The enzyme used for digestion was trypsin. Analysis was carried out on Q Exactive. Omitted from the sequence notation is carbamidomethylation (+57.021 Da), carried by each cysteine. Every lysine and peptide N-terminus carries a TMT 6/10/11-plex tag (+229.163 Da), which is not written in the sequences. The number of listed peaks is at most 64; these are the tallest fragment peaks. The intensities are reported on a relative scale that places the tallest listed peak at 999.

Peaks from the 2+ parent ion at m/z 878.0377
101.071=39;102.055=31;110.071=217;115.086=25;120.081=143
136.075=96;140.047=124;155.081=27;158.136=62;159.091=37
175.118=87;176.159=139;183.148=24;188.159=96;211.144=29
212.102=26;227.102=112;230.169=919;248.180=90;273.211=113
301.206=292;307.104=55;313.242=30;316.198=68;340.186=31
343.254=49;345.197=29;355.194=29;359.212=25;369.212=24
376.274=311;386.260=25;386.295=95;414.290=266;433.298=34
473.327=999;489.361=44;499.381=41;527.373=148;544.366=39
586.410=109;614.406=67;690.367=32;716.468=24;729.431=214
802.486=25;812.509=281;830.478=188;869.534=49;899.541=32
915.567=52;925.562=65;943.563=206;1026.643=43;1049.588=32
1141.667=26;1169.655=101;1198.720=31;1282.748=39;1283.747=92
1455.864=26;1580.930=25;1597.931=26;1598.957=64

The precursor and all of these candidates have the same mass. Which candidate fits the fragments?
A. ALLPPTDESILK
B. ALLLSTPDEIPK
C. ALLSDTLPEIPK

Selected: C, ALLSDTLPEIPK.

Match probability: 99%
Identified fragments: imm E 102.055, int LP-CO 183.148, int LP 211.144, int PE 227.102, cleaved tag 230.169, a1 273.211, b1 301.206, int LPE 340.186, y1 376.274, a2 386.295, b2 414.290, y2 473.327, a3 499.381, b3 527.373, y3 586.410, b4 614.406, b5 729.431, a6 802.486, y5 812.509, b6 830.478, a7 915.567, b7 943.563, y7 1026.643, y8 1141.667, b9 1169.655, b10 1282.748